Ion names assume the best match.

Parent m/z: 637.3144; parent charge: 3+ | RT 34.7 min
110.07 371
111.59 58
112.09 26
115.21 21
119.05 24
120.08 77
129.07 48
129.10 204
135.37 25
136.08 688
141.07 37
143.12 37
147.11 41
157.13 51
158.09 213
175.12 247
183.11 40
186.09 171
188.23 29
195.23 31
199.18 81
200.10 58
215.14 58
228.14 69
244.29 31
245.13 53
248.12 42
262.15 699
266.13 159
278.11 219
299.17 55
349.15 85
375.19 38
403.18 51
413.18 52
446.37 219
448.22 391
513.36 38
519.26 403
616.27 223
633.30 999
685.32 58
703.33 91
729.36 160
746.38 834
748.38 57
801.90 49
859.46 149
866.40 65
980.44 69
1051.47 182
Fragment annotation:
mz,ion
175.12,y1 +R
262.15,y2 +S
448.22,y4 +GE
519.26,y5 +A
633.30,y6 +N
746.38,y7 +L
859.46,y8 +L
129.07,b2 +AG
266.13,b3 +H
403.18,b4 +H
703.33,b7 +QTA
866.40,b8 +Y
980.44,b9 +N
1051.47,b10 +A
158.09,y1-NH3
245.13,y2-NH3
616.27,y6-NH3
729.36,y7-NH3
248.12,b3-H2O
685.32,b7-H2O
375.19,a4
186.09,internal NA
228.14,internal LN
278.11,internal YN
299.17,internal NAL
349.15,internal AYN
110.07,imm(H)
112.09,imm(R-NH3)
136.08,imm(Y)
Putative peptide: AGHHQTAYNALLNAGESR [high]
PTMs: none
Molecular formula: C80H124N28O27
Calculated monoisotopic mass: 1908.9191 Da
Precursor error: +1.2 ppm
Residues the ladder does not order: A1-G2, Q5-A7, G15-E16

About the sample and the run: The sample was sourced from Homo sapiens. Digestion of the proteins employed trypsin. MS2 fragmentation method: HCD.